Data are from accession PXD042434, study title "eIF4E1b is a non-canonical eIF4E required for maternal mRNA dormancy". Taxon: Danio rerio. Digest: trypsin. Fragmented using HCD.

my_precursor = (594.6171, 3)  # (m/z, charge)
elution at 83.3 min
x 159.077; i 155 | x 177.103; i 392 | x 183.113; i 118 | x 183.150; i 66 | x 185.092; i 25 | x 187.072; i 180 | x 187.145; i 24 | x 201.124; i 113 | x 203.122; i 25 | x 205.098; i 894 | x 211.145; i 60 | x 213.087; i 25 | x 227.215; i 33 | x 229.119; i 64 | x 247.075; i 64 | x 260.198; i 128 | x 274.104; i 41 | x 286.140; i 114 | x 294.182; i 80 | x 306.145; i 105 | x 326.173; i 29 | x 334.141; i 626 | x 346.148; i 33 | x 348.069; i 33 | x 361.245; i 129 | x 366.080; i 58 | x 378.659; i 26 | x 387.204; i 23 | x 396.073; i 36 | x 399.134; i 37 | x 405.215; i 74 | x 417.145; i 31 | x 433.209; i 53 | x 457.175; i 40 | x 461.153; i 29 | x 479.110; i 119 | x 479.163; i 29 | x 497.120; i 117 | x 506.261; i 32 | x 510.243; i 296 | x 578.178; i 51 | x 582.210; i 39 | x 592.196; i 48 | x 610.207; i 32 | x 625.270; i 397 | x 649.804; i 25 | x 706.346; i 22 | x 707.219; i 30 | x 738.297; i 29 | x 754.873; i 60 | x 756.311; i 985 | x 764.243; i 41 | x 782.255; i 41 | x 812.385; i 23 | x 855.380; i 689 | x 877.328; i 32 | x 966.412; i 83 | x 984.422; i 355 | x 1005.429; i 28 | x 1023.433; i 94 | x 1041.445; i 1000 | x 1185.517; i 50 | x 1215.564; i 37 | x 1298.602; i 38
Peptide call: SADPLINLDSNNPDFK + a sodium ion in place of a proton (+21.982 Da) (site open) [low]
Peak identities: 294.18 [y2], 506.26 [y4], 1185.52 [y10], 1298.60 [y11], 649.80 [y11++], 706.35 [y12++], 754.87 [y13++], 812.39 [y14++], 159.08 [b2], 274.10 [b3]